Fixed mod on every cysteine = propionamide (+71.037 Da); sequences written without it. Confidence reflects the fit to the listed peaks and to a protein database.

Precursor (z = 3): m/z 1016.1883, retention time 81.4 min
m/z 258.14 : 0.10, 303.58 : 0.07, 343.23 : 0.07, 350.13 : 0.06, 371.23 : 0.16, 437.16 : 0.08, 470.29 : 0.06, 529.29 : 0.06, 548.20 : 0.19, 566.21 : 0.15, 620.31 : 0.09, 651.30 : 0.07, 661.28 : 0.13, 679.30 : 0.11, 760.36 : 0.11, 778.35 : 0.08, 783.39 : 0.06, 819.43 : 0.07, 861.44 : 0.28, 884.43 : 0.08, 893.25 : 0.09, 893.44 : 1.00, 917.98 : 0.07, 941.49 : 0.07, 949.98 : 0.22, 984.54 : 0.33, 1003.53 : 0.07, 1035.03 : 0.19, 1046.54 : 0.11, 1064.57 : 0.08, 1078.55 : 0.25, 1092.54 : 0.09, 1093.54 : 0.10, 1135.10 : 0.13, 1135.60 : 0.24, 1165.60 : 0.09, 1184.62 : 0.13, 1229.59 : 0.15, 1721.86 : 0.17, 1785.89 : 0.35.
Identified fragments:
- 819.43: y7
- 1092.54: y10 +SAD
- 1229.59: y11 +H
- 1785.89: y17
- 893.44: y17++
- 949.98: y18++ +I
- 1035.03: y20++ +GI
- 1078.55: y21++ +S
- 1135.10: y22++ +L
- 1184.62: y23++ +V
- 566.21: b5
- 679.30: b6 +I
- 778.35: b7 +V
- 1165.60: y11-CH4SO
- 861.44: y17-CH4SO++
- 884.43: y17-H2O++
- 941.49: y18-NH3++
- 548.20: b5-H2O
- 661.28: b6-H2O
- 760.36: b7-H2O
- 651.30: a6
- 258.14: int(LSG)
- 350.13: int(SFD)
- 371.23: int(LSGI)
- 437.16: int(SSFD)
- 1093.54: y10 13C
- 1135.60: y22++ 13C
Peptide candidates:
* ESSFDIVLSGIIPGSTTLHSADILAEM[Oxidation]AR | 0.90
Bond coverage: 10 of 28
Protein's organism: Bos taurus
Measured neutral mass: 3045.543 Da
Residues the ladder does not order: E1-D5, G10-I11, P13-L18, S20-D22, I23-R29

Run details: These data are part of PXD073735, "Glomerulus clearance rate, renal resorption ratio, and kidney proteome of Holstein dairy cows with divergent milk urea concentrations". Sample source (organism): Bos taurus. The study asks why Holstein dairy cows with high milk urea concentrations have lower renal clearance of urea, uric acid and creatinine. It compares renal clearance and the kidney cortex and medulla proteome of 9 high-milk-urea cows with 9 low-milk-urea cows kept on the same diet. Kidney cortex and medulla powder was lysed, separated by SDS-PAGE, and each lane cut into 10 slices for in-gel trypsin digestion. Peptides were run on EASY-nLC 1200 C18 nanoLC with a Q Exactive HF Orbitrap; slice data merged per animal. The sample: strain: German Holstein; material: kidney cortex and medulla; medium: total mixed ration, 15% crude protein. Cleaved with trypsin. Instrument for these spectra: Q Exactive HF.